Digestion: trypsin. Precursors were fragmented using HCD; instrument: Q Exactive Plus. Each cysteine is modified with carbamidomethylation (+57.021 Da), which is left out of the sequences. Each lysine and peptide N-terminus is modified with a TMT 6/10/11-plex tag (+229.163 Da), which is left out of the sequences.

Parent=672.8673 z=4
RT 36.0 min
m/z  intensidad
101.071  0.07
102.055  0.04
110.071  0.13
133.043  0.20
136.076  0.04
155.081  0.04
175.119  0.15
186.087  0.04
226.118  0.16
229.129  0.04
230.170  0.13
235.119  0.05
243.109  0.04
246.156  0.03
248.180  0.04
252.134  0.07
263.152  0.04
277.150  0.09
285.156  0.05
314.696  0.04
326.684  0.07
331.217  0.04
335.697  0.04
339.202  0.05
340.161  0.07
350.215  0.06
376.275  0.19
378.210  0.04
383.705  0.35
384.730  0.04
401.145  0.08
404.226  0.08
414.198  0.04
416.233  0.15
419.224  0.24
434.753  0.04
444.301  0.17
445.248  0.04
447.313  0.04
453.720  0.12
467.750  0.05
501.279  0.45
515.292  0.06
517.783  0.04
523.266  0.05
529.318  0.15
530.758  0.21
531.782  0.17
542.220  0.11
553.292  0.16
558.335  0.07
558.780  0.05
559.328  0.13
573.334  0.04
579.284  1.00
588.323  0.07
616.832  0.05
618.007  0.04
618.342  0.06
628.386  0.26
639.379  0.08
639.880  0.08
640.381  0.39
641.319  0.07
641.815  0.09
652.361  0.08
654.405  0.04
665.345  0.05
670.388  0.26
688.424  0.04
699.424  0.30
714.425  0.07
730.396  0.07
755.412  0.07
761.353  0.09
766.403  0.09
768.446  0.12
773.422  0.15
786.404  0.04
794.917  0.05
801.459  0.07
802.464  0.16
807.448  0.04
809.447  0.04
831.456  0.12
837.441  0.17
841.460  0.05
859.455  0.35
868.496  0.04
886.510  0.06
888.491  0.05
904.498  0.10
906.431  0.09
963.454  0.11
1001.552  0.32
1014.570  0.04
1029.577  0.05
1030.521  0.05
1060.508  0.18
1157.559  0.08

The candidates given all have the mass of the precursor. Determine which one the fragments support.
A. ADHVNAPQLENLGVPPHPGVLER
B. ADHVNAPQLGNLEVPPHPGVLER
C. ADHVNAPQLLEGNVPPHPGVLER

Choice B, ADHVNAPQLGNLEVPPHPGVLER.

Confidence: 99%
Labelled peaks:
Imm-Q: 101.071
Imm-E: 102.055
Imm-H: 110.071
y1: 175.119
tag ion: 230.170
b3++: 277.150
internal-VNA: 285.156
b4++: 326.684
y6++: 335.697
internal-PQL: 339.202
b5++: 383.705
y7++: 404.226
internal-GNLE: 414.198
b2: 416.233
b6++: 419.224
b7++: 467.750
y9++: 501.279
b8-NH3++: 523.266
b8++: 531.782
b3: 553.292
y5: 573.334
b9++: 588.323
b10++: 616.832
y17+++: 618.007
y17+++ isotope: 618.342
b4: 652.361
b11-NH3++: 665.345
y6: 670.388
b12++: 730.396
b5: 766.403
b13-NH3++: 786.404
b13++: 794.917
y7: 807.448
a6: 809.447
b6: 837.441
y8: 904.498
y9: 1001.552
Further peaks fit a co-eluting peptide: LEEATIQNSSGVLQAAR [z=3] - y2 246.156, y4 445.248, y5 558.335, y7 714.425, b5 773.422, y8 801.459, b6 886.510, y9 888.491, b7 1014.570